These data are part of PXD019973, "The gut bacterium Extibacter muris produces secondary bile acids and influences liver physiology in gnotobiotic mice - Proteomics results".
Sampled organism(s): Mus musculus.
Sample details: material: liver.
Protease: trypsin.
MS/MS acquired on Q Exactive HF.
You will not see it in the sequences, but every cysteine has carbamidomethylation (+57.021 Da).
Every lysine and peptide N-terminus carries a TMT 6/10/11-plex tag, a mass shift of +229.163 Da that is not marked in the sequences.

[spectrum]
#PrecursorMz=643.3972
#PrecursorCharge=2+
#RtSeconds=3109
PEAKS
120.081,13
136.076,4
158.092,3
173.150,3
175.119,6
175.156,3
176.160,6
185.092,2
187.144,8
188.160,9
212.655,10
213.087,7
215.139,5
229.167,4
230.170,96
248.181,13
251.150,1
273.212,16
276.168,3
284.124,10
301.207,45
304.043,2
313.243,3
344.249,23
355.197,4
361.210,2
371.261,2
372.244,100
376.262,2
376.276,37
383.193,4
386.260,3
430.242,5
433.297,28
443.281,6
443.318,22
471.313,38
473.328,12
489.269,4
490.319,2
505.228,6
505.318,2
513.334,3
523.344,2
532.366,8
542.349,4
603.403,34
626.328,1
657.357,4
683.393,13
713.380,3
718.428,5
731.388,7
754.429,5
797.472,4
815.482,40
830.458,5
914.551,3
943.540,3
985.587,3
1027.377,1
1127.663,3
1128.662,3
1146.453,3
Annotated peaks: [(376.28, "y(1) +K"), (433.30, "y(2) +G"), (532.37, "y(3) +V"), (603.40, "y(4) +A"), (718.43, "y(5) +D"), (815.48, "y(6) +P"), (914.55, "y(7) +V"), (985.59, "y(8) +A"), (301.21, "b(1) +A"), (372.24, "b(2) +A"), (471.31, "b(3) +V"), (683.39, "b(5) +PD"), (754.43, "b(6) +A"), (797.47, "y(6)-H2O"), (273.21, "a(1)"), (344.25, "a(2)"), (443.32, "a(3)"), (185.09, "internal PD-CO"), (213.09, "internal PD"), (284.12, "internal PDA"), (383.19, "internal AVPD"), (230.17, "cleaved tag")]
First choice: AAVPDAVGK
Est. probability: 99%
Chemical formula: C52[13C]8H102N12[15N]2O16 | Mass error: -0.7 ppm | Intensity explained: 74% | Bonds covered: 8 of 8 | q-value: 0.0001 | Observed mass: 1284.780 Da